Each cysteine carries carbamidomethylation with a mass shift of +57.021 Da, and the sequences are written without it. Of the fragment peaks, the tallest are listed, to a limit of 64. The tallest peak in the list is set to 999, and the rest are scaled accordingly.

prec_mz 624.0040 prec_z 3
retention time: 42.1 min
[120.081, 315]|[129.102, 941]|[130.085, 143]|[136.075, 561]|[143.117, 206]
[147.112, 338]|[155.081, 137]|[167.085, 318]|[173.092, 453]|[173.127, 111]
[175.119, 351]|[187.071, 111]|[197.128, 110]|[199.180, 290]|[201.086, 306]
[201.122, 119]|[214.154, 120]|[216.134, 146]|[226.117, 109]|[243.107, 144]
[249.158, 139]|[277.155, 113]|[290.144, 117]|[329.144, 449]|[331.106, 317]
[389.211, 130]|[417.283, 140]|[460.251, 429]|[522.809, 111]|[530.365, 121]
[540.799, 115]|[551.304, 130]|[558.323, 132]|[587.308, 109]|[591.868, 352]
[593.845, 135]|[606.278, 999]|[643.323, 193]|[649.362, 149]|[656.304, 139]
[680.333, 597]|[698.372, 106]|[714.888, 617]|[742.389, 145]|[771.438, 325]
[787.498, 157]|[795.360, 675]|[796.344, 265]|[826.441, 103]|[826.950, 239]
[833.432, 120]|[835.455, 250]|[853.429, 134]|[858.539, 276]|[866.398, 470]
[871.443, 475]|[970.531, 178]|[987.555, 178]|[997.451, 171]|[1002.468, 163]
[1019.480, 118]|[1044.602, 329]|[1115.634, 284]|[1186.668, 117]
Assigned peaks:
129.102 y1-H2O
130.085 y1-NH3
147.112 y1
173.092 a2
201.086 b2
201.122 y2-NH3
329.144 b3
417.283 y4
522.809 y11++
530.365 y5
558.323 y12++
593.845 y13++
649.362 y14-NH3++
714.888 y15++
771.438 y16++
787.498 y8
826.950 y17-NH3++
835.455 y17++
858.539 y9
866.398 b9-NH3
1044.602 y11
1115.634 y12
1186.668 y13
Best candidate: AEQINQAAGEASAVLAKAK
Match probability: 0.99
PTMs: none
Formula: C79H136N24O28
Theoretical neutral mass: 1868.9956 Da
Matched intensity: 40%
Bond coverage: 11 of 18
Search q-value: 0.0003
Source protein: Stomatin-like protein 2, mitochondrial (STOML2, Q9UJZ1)
Species: Homo sapiens
Likely interfering peptide: SKPGAAMVEMADGYAVDR, charge 3, m/z 623.29; its peaks: y1 175.119, b2 216.134, y2 290.144, y3 389.211, y4 460.251, b7 643.323, y6 680.333, b8 742.389, y7 795.360, b10 1002.468

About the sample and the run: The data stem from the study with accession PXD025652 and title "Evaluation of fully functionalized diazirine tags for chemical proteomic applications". The biological material was derived from Homo sapiens. The proteins were cleaved with trypsin. Spectra were acquired by HCD fragmentation; the instrument was Orbitrap Fusion Lumos.